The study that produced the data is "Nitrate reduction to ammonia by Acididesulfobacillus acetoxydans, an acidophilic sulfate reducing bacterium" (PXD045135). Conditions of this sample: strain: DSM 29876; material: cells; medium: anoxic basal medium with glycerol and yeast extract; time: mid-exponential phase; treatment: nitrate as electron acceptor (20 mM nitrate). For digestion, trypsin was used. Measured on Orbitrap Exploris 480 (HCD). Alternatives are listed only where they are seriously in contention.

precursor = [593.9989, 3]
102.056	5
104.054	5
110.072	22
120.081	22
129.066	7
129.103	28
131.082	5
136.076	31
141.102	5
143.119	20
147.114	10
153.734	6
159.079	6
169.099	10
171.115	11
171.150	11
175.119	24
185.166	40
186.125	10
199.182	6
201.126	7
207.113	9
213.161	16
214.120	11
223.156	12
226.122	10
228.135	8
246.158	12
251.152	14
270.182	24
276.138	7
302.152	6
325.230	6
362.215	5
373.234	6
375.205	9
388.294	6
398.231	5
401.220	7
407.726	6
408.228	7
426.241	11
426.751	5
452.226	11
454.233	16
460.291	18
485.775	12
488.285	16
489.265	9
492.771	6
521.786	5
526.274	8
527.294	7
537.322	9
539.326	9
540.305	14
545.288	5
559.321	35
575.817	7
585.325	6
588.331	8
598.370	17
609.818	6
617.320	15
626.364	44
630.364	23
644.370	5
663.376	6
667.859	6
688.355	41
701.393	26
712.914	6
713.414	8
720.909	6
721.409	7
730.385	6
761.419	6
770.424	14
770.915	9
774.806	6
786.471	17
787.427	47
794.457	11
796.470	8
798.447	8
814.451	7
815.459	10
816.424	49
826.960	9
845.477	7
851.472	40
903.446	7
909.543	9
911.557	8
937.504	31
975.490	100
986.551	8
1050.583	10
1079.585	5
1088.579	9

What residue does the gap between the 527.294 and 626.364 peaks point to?
The gap equals 99.070 and corresponds to valine (V), which has a residue mass of 99.068.

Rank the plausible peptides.
* ERIQVPAGIDAAALEAR (99%)

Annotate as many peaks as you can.
| m/z | ion |
|---|---|
| 175.119 | y_1 |
| 246.158 | y_2 |
| 375.205 | y_3 |
| 488.285 | y_4 |
| 559.321 | y_5 |
| 630.364 | y_6 |
| 701.393 | y_7 |
| 816.424 | y_8 |
| 527.294 | b_4 |
| 626.364 | b_5 |
| 362.215 | b_6^2 |
| 794.457 | b_7 |
| 851.472 | b_8 |
| 426.241 | b_8^2 |
| 1079.585 | b_10 |
| 540.305 | b_10^2 |
| 575.817 | b_11^2 |
| 102.056 | a_1 |
| 598.370 | a_5 |
| 588.331 | p-NH3^3 |
| 214.120 | internal AAA |
| 226.122 | internal PAG |
| 454.233 | internal PAGID |

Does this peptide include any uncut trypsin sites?
The sequence shows 1: after R2.

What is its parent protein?
Leucine--tRNA ligase (leuS, A0A8S0VVF4), residues 808 to 824.

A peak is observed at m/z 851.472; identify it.
At m/z 851.472 the ion is b_8, which denotes the first 8 residues (ERIQVPAG), charge 1+.